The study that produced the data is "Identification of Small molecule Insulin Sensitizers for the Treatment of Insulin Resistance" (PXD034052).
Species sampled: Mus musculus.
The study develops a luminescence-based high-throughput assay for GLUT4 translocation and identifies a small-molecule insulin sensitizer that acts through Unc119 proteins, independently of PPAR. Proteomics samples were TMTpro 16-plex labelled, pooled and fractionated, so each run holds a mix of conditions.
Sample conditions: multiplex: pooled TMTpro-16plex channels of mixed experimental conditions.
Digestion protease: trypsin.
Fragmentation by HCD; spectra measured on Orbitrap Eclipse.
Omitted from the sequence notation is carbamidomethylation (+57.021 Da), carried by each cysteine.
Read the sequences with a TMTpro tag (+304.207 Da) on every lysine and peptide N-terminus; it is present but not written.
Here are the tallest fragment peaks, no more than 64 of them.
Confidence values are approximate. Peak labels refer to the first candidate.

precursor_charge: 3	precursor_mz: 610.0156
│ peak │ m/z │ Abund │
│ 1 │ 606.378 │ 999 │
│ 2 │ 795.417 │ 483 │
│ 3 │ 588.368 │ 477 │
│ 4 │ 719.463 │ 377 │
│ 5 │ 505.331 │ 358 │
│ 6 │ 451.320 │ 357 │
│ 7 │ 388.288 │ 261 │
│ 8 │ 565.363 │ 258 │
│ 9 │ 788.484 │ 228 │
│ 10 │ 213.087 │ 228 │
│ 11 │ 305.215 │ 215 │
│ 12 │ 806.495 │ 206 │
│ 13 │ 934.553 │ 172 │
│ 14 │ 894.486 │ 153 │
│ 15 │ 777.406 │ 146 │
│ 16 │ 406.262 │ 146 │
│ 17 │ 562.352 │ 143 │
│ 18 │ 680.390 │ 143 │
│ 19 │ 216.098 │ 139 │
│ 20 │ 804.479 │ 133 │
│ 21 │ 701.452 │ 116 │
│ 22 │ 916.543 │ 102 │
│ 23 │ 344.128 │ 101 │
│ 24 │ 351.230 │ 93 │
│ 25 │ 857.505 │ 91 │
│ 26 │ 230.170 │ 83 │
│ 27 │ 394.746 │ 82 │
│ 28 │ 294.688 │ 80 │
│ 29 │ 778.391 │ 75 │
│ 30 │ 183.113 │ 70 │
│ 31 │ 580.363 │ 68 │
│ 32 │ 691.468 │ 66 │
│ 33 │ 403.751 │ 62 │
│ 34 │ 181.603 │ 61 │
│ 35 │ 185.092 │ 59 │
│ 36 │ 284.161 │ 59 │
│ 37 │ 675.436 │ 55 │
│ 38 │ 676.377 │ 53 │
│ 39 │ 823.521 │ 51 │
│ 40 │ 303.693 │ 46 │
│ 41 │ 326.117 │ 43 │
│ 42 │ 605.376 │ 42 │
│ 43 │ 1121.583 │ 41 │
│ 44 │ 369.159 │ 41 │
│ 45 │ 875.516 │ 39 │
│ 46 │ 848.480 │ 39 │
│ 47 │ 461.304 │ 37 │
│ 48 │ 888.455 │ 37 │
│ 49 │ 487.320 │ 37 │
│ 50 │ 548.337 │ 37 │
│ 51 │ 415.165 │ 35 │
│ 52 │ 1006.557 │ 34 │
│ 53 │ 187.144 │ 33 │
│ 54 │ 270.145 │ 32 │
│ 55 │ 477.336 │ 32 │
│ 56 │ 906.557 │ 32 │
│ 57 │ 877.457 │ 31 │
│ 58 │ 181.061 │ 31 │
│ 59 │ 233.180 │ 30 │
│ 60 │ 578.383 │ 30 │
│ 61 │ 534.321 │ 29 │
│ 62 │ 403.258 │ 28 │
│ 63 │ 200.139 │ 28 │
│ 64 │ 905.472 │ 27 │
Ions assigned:
| m/z | ion |
|---|---|
| 216.10 | int. SQ |
| 305.22 | intact tag |
| 406.26 | b1 |
| 451.32 | y1 |
| 477.34 | a2 |
| 487.32 | b2-H2O |
| 505.33 | b2 |
| 548.34 | y2-NH3 |
| 565.36 | y2 |
| 578.38 | a3 |
| 588.37 | b3-H2O |
| 606.38 | b3 |
| 680.39 | y3 |
| 691.47 | a4 |
| 701.45 | b4-H2O |
| 719.46 | b4 |
| 777.41 | y4-H2O |
| 778.39 | y4-NH3 |
| 788.48 | b5-H2O |
| 795.42 | y4 |
| 806.50 | b5 |
| 877.46 | y5-NH3 |
| 894.49 | y5 |
| 906.56 | a6 |
| 916.54 | b6-H2O |
| 934.55 | b6 |
Match: TVTISQVS[Formyl]DNK (confidence 0.90)
Mods: formylation on S8 | Molecular formula: C66[13C]14H136N16[15N]4O27 | Intensity explained: 68% | Cleavages seen: 10 of 10 | Protein match: SH3 domain-containing kinase-binding protein 1 (Sh3kbp1, Q8R550) | Location: 580-590 | Organism: Mus musculus | Stretches of unproven order: none